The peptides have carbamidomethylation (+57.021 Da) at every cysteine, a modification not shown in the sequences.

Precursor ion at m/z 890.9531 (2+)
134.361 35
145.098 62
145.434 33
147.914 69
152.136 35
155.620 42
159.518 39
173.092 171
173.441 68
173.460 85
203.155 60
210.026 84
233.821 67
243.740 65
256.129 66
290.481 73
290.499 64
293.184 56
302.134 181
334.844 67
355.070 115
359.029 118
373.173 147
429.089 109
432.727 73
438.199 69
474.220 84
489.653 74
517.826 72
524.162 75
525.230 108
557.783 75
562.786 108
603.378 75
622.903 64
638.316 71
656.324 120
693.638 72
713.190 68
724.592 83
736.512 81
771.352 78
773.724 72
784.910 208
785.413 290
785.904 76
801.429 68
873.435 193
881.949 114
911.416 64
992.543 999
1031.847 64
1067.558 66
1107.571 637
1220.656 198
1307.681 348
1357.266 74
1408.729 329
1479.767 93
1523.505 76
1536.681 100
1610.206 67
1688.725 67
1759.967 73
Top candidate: TAEATSLDPYETLTIR (confidence 0.99)
Modified residues: none
Chemical formula: C77H125N19O29
Calculated monoisotopic mass: 1779.8891 Da
Mass error: +1.5 ppm
Intensity explained: 48%
Bond coverage: 8 of 15
Species: Dehalococcoides mccartyi
Neutral mass: 1779.892 Da
Stretches of unproven order: T1-A2, P9-E11, T12-R16
Peak labels:
| m/z | ion |
|---|---|
| 145.098 | a2 |
| 173.092 | b2 |
| 302.134 | b3 |
| 373.173 | b4 |
| 474.220 | b5 |
| 603.378 | y5 |
| 656.324 | b7-H2O |
| 771.352 | b8-H2O |
| 881.949 | precursor-H2O++ |
| 992.543 | y8 |
| 1107.571 | y9 |
| 1220.656 | y10 |
| 1307.681 | y11 |
| 1408.729 | y12 |
| 1479.767 | y13 |

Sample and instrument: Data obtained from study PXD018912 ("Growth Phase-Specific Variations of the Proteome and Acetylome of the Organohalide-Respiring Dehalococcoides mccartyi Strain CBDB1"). The sample is from Dehalococcoides mccartyi CBDB1. Sample conditions: strain: CBDB1; material: cells; medium: carbonate-buffered synthetic medium with acetate, hydrogen and 1,2,3-trichlorobenzene. For digestion, trypsin was used.